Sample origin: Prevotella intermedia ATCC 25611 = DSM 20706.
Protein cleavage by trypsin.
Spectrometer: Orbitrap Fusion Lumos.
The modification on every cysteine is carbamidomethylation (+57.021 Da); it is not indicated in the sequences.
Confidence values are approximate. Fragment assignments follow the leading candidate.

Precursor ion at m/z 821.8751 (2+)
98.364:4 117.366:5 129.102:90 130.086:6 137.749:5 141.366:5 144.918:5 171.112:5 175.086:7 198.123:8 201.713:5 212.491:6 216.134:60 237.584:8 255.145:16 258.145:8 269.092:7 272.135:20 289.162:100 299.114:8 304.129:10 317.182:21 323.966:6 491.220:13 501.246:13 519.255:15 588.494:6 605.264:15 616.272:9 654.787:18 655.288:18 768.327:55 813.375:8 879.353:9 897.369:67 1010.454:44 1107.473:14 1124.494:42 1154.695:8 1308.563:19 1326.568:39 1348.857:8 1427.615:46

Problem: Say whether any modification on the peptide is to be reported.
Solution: Yes, it bears oxidation on W4.

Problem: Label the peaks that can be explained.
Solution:
y2 +NR 289.162
y4 +SD 491.220
y5 +N 605.264
y6 +Y 768.327
y7 +E 897.369
y8 +L 1010.454
y9 +N 1124.494
y10 +W(+15.99) 1326.568
y11 +T 1427.615
b2 +SK 216.134
b3 +T 317.182
b4 +W(+15.99) 519.255
y2-NH3 272.135
y7-H2O 879.353
y9-NH3 1107.473
y10-H2O 1308.563
y10-H2O^2 654.787
b2-H2O 198.123
b4-H2O 501.246
b5-NH3 616.272
internal-TW(+15.99) 304.129
y10-H2O^2 iso1 655.288

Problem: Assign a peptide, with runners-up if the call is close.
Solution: SKTW(+15.99)NLEYNSDNR
Confidence: probable

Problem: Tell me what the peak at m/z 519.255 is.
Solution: The identity of the m/z 519.255 peak is b4: the first 4 residues (SKTW), charge 1+.

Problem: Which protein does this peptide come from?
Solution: Uncharacterized protein (CTM46_08640, A0A2D3LLM4), residues 134 to 146 (shared; other genes: 8).

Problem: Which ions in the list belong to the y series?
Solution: y2, y4, y5, y6, y7, y8, y9, y10 and y11.

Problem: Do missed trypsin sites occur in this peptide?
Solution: After K2; 1 in total.